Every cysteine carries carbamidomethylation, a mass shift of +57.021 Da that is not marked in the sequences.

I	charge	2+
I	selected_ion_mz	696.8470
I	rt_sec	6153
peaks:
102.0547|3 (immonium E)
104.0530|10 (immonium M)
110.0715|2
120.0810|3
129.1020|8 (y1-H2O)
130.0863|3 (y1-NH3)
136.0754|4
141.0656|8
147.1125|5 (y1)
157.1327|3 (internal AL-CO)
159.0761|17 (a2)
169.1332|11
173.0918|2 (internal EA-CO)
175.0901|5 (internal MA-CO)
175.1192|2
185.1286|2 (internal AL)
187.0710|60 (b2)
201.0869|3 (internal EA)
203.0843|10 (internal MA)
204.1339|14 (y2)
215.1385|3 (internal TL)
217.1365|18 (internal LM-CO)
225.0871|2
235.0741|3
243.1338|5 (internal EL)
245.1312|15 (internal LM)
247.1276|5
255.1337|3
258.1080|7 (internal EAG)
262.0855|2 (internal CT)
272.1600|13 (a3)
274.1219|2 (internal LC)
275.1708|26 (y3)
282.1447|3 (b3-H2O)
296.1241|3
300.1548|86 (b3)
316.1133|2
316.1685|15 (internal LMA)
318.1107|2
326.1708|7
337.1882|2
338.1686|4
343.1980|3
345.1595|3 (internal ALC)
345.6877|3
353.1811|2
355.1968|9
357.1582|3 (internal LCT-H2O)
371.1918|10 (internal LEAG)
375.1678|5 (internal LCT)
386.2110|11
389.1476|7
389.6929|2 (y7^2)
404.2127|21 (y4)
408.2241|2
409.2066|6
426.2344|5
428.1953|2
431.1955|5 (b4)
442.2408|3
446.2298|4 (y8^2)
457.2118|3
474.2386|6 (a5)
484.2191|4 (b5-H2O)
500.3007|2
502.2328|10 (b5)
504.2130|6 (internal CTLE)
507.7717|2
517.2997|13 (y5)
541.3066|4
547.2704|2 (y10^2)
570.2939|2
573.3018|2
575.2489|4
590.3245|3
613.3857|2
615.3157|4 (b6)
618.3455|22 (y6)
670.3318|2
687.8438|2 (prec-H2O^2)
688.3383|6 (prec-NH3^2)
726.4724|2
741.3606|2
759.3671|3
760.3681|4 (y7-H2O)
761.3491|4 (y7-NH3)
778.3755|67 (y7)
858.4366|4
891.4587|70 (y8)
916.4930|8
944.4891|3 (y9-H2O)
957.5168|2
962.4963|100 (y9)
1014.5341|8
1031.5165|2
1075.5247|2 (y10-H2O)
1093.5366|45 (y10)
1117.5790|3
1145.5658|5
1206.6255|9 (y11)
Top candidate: GELMALCTLEAGK
Reliability: 0.99
Modified residues: only the fixed ones | Molecular formula: C58H101N15O20S2 | Calculated mass: 1391.6789 Da | Error: +0.4 ppm | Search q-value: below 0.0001 | Observed mass: 1391.679 Da | Stretches of unproven order: G1-E2

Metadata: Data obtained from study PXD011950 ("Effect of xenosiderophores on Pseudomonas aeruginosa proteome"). Organism(s): Pseudomonas aeruginosa PAO1. Conditions of this sample: strain: PAO1; material: cell lysate; medium: iron-starvation medium. Digestion was done with trypsin. The measurements were made on Q Exactive.